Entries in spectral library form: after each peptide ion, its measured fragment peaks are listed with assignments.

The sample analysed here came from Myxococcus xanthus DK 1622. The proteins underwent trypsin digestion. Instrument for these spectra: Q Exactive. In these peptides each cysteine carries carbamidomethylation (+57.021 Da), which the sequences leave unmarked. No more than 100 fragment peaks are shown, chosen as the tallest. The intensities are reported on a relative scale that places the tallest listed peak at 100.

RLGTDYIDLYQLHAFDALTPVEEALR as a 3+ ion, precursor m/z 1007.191
209.103 9
213.088 2
213.159 4
226.119 3
227.175 3
235.108 3
235.146 11
263.141 32 b5-H2O++
284.196 2
289.093 3
292.701 4
294.181 4
300.156 3 y5-H2O++
309.154 2
334.178 21
352.188 66
374.177 3
399.227 3
420.189 3
498.222 3
528.293 3
543.289 8 b5+
597.288 4 b10-NH3++
599.333 4
601.279 3
615.301 17
629.312 3
714.365 9
728.379 12
749.382 8
784.908 10 y14++
785.400 4
794.908 18 b13++
813.446 23 y7+
816.430 3
819.448 3 b7+
820.446 8
827.453 15
830.430 17 b14++
877.477 9
878.479 10
904.462 4
914.497 18 y8+
934.462 15 b8+
947.505 3
948.513 4
954.576 4
960.482 4
961.475 18 b16++
976.543 9
996.990 10 b17++
1011.582 4
1027.576 4 y9+
1033.564 23
1034.569 30
1047.548 15 b9+
1048.527 4
1053.521 3 b18++
1072.591 71
1073.591 100
1098.617 17 y10+
1147.652 12
1185.678 25
1186.672 46
1197.651 10
1198.653 12
1210.608 9 b10+
1213.632 12 y11+
1222.562 5
1223.581 5
1276.698 5
1284.733 10
1285.753 19
1334.663 89
1336.136 16
1338.661 16 b11+
1360.708 27 y12+
1387.721 4
1397.837 4
1398.835 20
1404.722 5
1405.737 12
1431.742 30 y13+
1446.742 5
1451.743 15 b12+
1568.803 15 y14+
1593.797 12
1708.842 4
Conf.: 99%

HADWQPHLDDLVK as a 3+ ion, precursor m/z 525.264
110.072 100 imm(H)
120.081 30
129.103 52 y1-H2O+
130.066 8
130.086 53 y1-NH3+
136.076 13
138.066 6
141.102 4
143.118 11
147.113 53 y1+
155.082 4
157.098 7
157.133 5
158.093 4
159.077 4 int(AD-CO)
159.092 16 imm(W)
159.113 6
164.082 4
166.061 4
166.087 4
171.113 9
171.149 6
173.129 11
175.119 15
181.109 17 a2+
183.149 6
185.092 4
185.129 4
185.165 27 int(LV-CO)
187.072 3 int(AD)
187.088 4
187.144 12
199.144 4
200.140 4
201.123 9
204.114 3
207.125 11 int(PH-CO)
209.103 43 b2+
211.145 3
213.160 10 int(LV)
215.139 5
221.129 5
228.135 4
233.164 5
235.120 13 int(PH)
237.123 4
241.611 6
246.181 11 y2+
251.150 8 int(HL)
254.150 4
258.146 3
261.160 4
302.114 5 int(DW)
306.119 7 b3-H2O+
314.209 3
315.145 4 int(WQ)
322.188 7
324.130 12 b3+
344.145 10 int(LDD)
359.265 5 y3+
420.235 5 y7++
422.696 15
436.694 18 b7++
445.251 8
457.230 4 int(LDDL)
468.762 6 y8++
481.203 4 int(HLDD)
493.237 5 b8++
497.283 4
510.212 7 b4+
527.237 11
544.319 4
550.750 7 b9++
578.257 19 int(PHLDD)
589.318 5 y5+
599.754 6 b10-NH3++
608.262 64 b10++
622.332 13
631.355 13
638.269 23 b5+
650.806 6
663.345 4
664.804 12 b11++
665.297 6
680.295 3
691.337 10 int(PHLDDL)
693.327 5
702.405 10 y6+
710.335 4
735.310 3
778.421 5
786.445 4
787.406 4
790.408 7
803.441 4
836.460 16
839.458 8 y7+
936.515 19 y8+
1007.425 4
1078.453 3
Conf.: 99%

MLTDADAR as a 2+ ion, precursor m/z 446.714
66.522 18
69.046 2
70.066 49
72.082 66
73.048 23
74.061 29 imm(T)
84.045 13
84.081 36
86.061 6
86.097 71 imm(L/I)
87.056 2
88.040 5 imm(D)
91.058 50
92.058 5
101.071 11
102.055 8
104.053 50 imm(M)
110.072 45
112.087 6 imm(R-NH3)
113.071 10
115.087 5
116.071 5
120.081 15
127.087 2
129.102 39
130.086 17
131.082 15
136.076 18
141.066 6
143.082 4
143.118 7
145.061 2
145.097 2
147.113 29
149.024 3
149.045 8
155.082 4
155.118 2
157.134 4
158.093 7 y1-NH3+
159.076 12
161.092 6
167.056 34
167.093 2
168.055 8
169.097 4
169.133 4
171.113 4
172.116 23
173.092 2
173.129 3
175.119 31 y1+
185.092 4
186.088 2
186.124 4
187.072 4
187.108 4
189.087 6
198.058 4
201.087 4
201.124 5
203.103 9
204.134 4
215.139 5
217.137 64 a2+
218.152 8
223.064 4
225.043 6
226.043 5
229.131 4 y2-NH3+
241.119 2
245.132 7 b2+
246.156 60 y2+
246.181 5
248.635 4
255.115 4
257.140 4
260.197 5
274.187 4
301.129 4
312.178 5
341.019 3
342.019 5
343.016 4
343.998 2
349.190 4
359.029 41
360.029 100
361.027 51
388.226 4
430.089 5
432.218 9 y4+
462.273 4
547.249 6 y5+
633.304 2
647.345 5
648.294 30 y6+
658.277 4
734.384 7
761.377 7 y7+
Conf.: 99%

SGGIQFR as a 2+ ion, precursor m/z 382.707
56.050 6
60.045 54 a1+
60.057 1
61.012 1
66.682 1
66.686 9
69.071 4
70.030 1
70.066 18
72.082 12
74.061 9
75.056 1
84.045 4 imm(Q-NH3)
84.082 4
86.097 100 imm(L/I)
87.056 1 int(GG-CO)
89.072 3
99.056 1
101.071 6 imm(Q)
102.056 2
104.053 15
110.072 8
112.087 4 imm(R-NH3)
115.051 1 int(GG)
115.087 2
116.071 2
117.066 31 a2+
120.081 8 imm(F)
127.087 49
129.102 5
130.087 3
136.076 3
143.118 28 int(GI-CO)
145.061 38 b2+
147.113 3
150.103 1
155.081 3
157.061 3
158.093 9 y1-NH3+
159.092 7
171.113 6 int(GI)
173.129 1
175.090 29
175.119 31 y1+
175.134 1
178.097 1
184.071 4 b3-H2O+
185.165 5
187.144 3
200.139 1
201.124 2
202.082 17 b3+
215.114 1
216.621 1
217.137 5
221.129 4
225.099 1
228.133 1 int(GGI)
230.108 5
232.141 2
242.149 1 int(IQ)
244.106 4
258.124 2
262.622 1
271.627 1
282.168 4 y4++
285.625 3
287.171 9
305.159 5 y2-NH3+
319.163 4
322.187 15 y2+
328.169 3
331.209 5
344.173 3
350.146 2
361.198 3
364.181 1
415.208 3
416.195 1
432.235 17 y3-H2O+
433.224 7 y3-NH3+
437.252 1
444.292 6
450.246 45 y3+
487.204 3
517.311 2
543.267 3
544.263 2
552.278 3
557.378 1
561.278 27
563.333 8 y4+
620.351 32 y5+
652.347 1
677.373 20 y6+
692.318 3
Conf.: 99%

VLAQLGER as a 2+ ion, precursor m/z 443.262
66.812 8
66.816 4
70.066 18
72.082 100 imm(V)
74.061 1
84.045 2 imm(E-H2O)
84.082 16
86.097 70 imm(L/I)
89.072 2
98.060 1
101.072 7 imm(Q)
102.056 1 imm(E)
110.072 10
112.087 5 imm(R-NH3)
112.112 22
115.087 2
116.071 8
120.081 2
126.128 3
129.103 8
130.086 1
136.076 12
140.107 2
141.102 1
143.118 4 int(LG-CO)
147.113 3
155.082 1
157.134 4 int(LA-CO)
158.092 7 y1-NH3+
169.097 3
169.133 4
171.113 2 int(LG)
173.092 1
175.119 46 y1+
183.077 3
183.149 58
185.129 4 int(LA)
185.165 73 a2+
186.124 4
187.071 1 int(GE)
197.128 2
199.145 1
200.103 7 int(AQ)
201.123 3
207.112 4
211.144 21
213.124 1
213.160 33 b2+
215.139 10
226.155 1
229.118 32
244.165 6
257.160 2
274.187 1
284.197 3 b3+
292.660 2 y5-H2O++
301.664 1 y5++
304.161 1 y2+
313.188 3 int(LAQ)
326.173 1
328.187 4
340.187 4
344.156 1 y3-NH3+
359.240 4
361.183 11 y3+
373.256 12
375.730 1
387.192 11
393.210 10
393.260 1
411.246 3
421.711 5
429.219 3
433.739 1
457.244 1 y4-NH3+
474.266 16 y4+
512.235 12
528.230 1
543.261 2
545.305 7
561.299 2
584.312 3 y5-H2O+
585.300 4 y5-NH3+
599.273 2
602.325 14 y5+
611.302 4
653.325 3
656.339 4 y6-NH3+
673.363 75 y6+
674.354 34
676.334 4
745.382 6
786.446 14 y7+
Conf.: 99%